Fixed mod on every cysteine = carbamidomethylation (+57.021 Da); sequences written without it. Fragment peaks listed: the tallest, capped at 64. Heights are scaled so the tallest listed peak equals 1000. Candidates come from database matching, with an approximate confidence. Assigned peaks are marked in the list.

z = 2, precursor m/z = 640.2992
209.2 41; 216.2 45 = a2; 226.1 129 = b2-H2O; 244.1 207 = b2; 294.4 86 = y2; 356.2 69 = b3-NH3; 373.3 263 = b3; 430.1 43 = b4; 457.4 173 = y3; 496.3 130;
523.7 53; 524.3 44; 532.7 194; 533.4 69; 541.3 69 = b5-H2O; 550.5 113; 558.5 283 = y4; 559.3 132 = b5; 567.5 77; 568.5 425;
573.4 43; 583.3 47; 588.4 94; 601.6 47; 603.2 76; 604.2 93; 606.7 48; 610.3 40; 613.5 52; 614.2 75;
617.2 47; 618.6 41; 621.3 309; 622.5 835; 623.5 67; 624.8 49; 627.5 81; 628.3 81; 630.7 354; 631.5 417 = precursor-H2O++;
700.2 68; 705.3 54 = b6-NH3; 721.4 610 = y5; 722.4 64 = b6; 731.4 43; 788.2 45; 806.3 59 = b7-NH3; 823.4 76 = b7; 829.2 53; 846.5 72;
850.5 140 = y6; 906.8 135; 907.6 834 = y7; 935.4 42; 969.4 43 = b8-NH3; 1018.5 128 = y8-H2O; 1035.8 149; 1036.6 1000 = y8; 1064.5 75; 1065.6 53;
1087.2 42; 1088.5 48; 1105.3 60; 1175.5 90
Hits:
- NEEGEYTYLR[+6.0201] [99%]
Calculated monoisotopic mass: 1278.5824 Da; Precursor error: +1.1 ppm; Matched intensity: 52%; Neutral mass: 1278.584 Da

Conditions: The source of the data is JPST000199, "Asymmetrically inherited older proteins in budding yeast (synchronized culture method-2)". organism=Saccharomyces cerevisiae. The digestion used trypsin. Instrument: LTQ Orbitrap. Fragment masses are of low resolution, good to about 0.5 m/z.